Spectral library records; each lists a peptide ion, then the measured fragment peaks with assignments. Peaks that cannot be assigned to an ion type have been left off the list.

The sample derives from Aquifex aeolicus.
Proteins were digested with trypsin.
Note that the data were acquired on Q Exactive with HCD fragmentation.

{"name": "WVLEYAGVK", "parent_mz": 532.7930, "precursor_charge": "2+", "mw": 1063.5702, "mz_array": [159.092,246.181,258.160,286.156,292.130,303.203,374.239,406.199,524.275,537.304,666.344,779.429,878.498], "intensity_array": [43,5,75,19,5,14,15,5,7,24,25,100,33], "annotation": ["immonium W","y2","a2","b2","int YAG","y3","y4","int LEY","p-17^2+","y5","y6","y7","y8"]}
Est. probability: 99%

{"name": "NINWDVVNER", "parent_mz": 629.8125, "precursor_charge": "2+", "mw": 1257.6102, "mz_array": [159.091,175.119,200.139,210.124,211.108,228.134,273.134,301.129,304.162,314.180,324.166,325.149,342.177,401.180,416.155,418.204,450.713,500.250,507.735,515.226,517.273,528.255,616.341,621.299,626.256,714.341,731.367,900.422,917.447,1013.475,1014.464,1031.489], "intensity_array": [5,8,92,1,4,29,8,5,3,1,1,3,11,4,4,11,2,3,3,2,20,2,32,7,1,2,51,2,41,1,16,100], "annotation": ["immonium W","y1","a2","b2-18","b2-17","b2","int NW-28","int NW","y2","a3","b3-18","b3-17","b3","y3-17","int NWD","y3","y7-17^2+","y4-17","y8-17^2+","int NWDV","y4","b4","y5","p-17^2+","b5-17","y6-17","y6","y7-17","y7","y8-18","y8-17","y8"]}
Est. probability: 99%